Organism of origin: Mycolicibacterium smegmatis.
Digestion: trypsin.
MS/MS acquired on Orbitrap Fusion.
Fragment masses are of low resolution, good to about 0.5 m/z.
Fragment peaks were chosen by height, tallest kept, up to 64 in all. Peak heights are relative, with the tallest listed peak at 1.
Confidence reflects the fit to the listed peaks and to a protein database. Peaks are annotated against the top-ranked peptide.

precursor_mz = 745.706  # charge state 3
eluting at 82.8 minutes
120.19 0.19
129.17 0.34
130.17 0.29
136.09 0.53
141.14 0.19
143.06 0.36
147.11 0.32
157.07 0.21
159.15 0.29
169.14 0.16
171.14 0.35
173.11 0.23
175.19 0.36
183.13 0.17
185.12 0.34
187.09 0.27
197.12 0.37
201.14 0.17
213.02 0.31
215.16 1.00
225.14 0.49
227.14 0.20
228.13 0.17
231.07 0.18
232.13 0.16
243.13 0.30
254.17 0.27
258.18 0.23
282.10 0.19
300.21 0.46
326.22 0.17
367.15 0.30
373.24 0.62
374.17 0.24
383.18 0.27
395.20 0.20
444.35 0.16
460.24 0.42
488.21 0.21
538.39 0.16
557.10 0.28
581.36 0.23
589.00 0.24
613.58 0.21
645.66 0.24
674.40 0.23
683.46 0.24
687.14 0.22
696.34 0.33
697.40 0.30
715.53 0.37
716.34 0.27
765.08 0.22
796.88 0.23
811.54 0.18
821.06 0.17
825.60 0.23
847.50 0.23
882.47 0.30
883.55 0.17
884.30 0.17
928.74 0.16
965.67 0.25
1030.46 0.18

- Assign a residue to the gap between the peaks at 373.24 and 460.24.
  The interval measures 87.00 and matches serine (S), residue mass 87.03.

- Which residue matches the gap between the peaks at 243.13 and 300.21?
  Delta = 57.08; match: glycine (G) (residue mass 57.02).

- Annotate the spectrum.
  [(147.11, "y1 +K"), (373.24, "y3 +PE"), (187.09, "y3++"), (460.24, "y4 +S"), (674.40, "y6 +TI"), (811.54, "y7 +H"), (882.47, "y8 +A"), (589.00, "y10++ +M[+15.9949]M[+15.9949]"), (796.88, "y14++"), (847.50, "y15++ +T"), (243.13, "b2 +EL"), (300.21, "b3 +G"), (129.17, "y1-H2O"), (258.18, "y2-H2O"), (225.14, "b2-H2O"), (282.10, "b3-H2O"), (395.20, "b4-H2O"), (215.16, "a2"), (120.19, "imm(F)"), (883.55, "y8 isotope")]

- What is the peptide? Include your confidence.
  ELGLETVGFLM[+15.9949]M[+15.9949]AHTISPEK
Confidence: 99%

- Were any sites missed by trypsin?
  No.